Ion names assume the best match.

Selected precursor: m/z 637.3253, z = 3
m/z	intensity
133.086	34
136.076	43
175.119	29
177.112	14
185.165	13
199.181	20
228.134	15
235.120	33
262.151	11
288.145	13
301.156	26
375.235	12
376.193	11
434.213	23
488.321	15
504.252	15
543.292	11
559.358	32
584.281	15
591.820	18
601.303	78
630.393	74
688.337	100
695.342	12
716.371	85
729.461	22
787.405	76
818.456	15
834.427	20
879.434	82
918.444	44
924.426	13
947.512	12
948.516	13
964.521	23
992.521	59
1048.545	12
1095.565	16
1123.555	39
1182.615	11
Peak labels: y1 +R 175.12, y2 +S 262.15, y3 +N 376.19, y4 +Q 504.25, y5 +P 601.30, y5^2 301.16, y6 +S 688.34, y7 +V 787.41, y8 +M 918.44, b6 716.37, b7 +Y 879.43, b8 +L 992.52, b9 +M 1123.56, y5-NH3 584.28, b12-NH3^2 695.34, a8 964.52, a9 1095.57, imm Y 136.08
Top candidate: RPVTFDYLMVSPQNSR, probability 99%
Modifications: none
Elemental formula: C84H132N24O25S
Cleavages seen: 10 of 15
Specificity: one end was not made by the enzyme
Order taken from the database: R1-D6

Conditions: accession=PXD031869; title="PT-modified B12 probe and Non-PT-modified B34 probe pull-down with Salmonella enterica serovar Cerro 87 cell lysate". Sample from Salmonella enterica subsp. enterica serovar Cerro. Sample details: strain: Cerro 87; material: cell lysate pull-down; medium: LB; treatment: PT-modified DNA probe B12 pull-down. The sample was digested using trypsin. The peptides were measured on Q Exactive.